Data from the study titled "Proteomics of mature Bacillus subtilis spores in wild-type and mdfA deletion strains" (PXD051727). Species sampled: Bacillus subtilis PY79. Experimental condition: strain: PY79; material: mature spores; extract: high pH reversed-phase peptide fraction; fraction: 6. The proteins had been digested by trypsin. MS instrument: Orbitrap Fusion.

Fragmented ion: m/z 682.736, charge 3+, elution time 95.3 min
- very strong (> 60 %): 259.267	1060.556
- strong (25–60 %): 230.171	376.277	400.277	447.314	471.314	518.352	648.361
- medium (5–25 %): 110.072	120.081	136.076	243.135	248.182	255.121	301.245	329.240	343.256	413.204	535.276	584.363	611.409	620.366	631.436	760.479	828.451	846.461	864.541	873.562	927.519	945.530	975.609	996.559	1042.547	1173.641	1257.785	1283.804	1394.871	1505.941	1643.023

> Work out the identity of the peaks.
| m/z | ion |
|---|---|
| 376.277 | y1 |
| 447.314 | y2 |
| 518.352 | y3 |
| 631.436 | y4 |
| 760.479 | y5 |
| 873.562 | y6 |
| 535.276 | b3 |
| 648.361 | b4 |
| 846.461 | b6 |
| 945.530 | b7 |
| 1060.556 | b8 |
| 1173.641 | b9 |
| 584.363 | b4-CH4SO |
| 828.451 | b6-H2O |
| 927.519 | b7-H2O |
| 996.559 | b8-CH4SO |
| 1042.547 | b8-H2O |
| 620.366 | a4 |
| 243.135 | int. IE |
| 413.204 | int. PTVD |
| 230.171 | cleaved tag |

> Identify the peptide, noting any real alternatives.
  [+229.1629]-TGM[+15.9949]LPTVDIIELAAK[+229.1629]: 99%

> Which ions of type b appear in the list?
b3, b4, b6, b7, b8 and b9.

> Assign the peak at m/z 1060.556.
The ion b8 gives the peak at m/z 1060.556; it corresponds to the first 8 residues (TGMLPTVD), charge 1+.

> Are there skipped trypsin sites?
No site was missed.